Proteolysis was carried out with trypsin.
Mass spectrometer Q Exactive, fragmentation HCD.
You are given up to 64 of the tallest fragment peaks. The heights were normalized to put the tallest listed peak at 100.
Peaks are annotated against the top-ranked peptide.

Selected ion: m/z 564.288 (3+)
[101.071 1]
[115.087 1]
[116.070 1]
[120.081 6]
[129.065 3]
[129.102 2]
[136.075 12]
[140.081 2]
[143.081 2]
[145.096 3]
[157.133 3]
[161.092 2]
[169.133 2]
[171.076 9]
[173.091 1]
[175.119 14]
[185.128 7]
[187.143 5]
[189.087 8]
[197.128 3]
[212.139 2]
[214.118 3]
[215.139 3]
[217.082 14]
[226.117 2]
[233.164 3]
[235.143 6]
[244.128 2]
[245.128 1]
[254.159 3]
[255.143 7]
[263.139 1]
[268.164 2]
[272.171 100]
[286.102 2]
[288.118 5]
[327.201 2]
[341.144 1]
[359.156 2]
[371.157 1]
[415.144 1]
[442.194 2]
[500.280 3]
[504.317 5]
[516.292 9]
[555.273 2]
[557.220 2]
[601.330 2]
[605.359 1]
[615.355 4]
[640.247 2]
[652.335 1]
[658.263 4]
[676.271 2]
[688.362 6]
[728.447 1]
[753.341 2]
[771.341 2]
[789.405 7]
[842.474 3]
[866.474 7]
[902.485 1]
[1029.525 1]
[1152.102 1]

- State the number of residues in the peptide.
  A total of 16 residues.

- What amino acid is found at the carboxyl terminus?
  R (arginine).

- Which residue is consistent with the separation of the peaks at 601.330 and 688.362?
  Difference 87.032, in line with serine (S) (residue mass 87.032).

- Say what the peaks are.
  y2	272.171
y1	175.119
b2	217.082
a2	189.087
y2-NH3	255.143
y7	789.405
y6	688.362
internal SEA	288.118
internal TL-CO	187.143
b7-H2O	658.263
y2-H2O	254.159
internal TL	215.139
y4	500.280
internal AT-CO	145.096
internal TL-H2O	197.128
b8-H2O	771.341
b6-H2O	557.220
internal AA	143.081
y5	601.330
b7	676.271
b3-H2O	286.102
internal SEAA	359.156
internal AAT-H2O	226.117
internal AAT	244.128
internal AA-CO	115.087
y8	902.485
internal AT	173.091
b4-H2O	415.144

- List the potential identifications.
  * TDSEAATLLTSTIDPR: near certain, 99%

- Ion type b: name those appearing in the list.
  b2 and b7.

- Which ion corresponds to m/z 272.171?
  Identity of m/z 272.171: y2 - the last 2 residues (PR), charge 1+.

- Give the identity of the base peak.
  m/z 272.171 is assigned as y2, that is, the last 2 residues (PR), charge 1+.